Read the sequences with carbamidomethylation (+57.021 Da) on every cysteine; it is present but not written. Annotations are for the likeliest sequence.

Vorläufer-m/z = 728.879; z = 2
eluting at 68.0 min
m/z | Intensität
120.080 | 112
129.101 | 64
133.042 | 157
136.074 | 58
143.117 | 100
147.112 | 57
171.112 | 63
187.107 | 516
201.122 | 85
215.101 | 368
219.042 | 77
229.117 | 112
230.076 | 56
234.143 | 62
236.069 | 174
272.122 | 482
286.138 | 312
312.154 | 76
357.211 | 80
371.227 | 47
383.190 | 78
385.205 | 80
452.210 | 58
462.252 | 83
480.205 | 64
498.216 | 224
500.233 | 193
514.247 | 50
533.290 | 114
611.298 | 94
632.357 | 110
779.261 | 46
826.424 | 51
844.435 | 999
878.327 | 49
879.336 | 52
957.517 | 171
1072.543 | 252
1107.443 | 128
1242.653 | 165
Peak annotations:
* 129.10 = y1-H2O
* 143.12 = internal-GL-CO
* 147.11 = y1
* 171.11 = internal-GL
* 187.11 = a2
* 201.12 = internal-IS
* 215.10 = b2
* 229.12 = internal-LD
* 234.14 = y2
* 272.12 = b3
* 286.14 = internal-GLD
* 312.15 = internal-PDV
* 357.21 = a4
* 383.19 = internal-PDVA
* 385.21 = b4
* 462.25 = y4
* 498.22 = internal-PDVAD
* 500.23 = b5
* 533.29 = y5
* 611.30 = internal-PDVADI
* 632.36 = y6
* 826.42 = y8-H2O
* 844.44 = y8
* 957.52 = y9
* 1072.54 = y10
* 1242.65 = y12
First choice: DVGLDIPDVADISK
Conf.: near certain, 99%
Modified residues: none
Elemental formula: C63H105N15O24
Calculated monoisotopic mass: 1455.7457 Da
Bonds covered: 10 of 13
From protein: Filamin-A-like (LOC116305872, A0A6P8IWE9)
Position in protein: 1724-1737
Measured neutral mass: 1455.743 Da
Cleavage: one end was not made by the enzyme
Order not shown by the fragments: D1-V2, P7-D8, D11-I12

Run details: The biological source of the sample is Actinia fragacea. Sample conditions: extract: SDT buffer protein extract, trypsin digest. The peptides come from proteins digested with trypsin. Spectra from Q Exactive HF, fragmentation method HCD.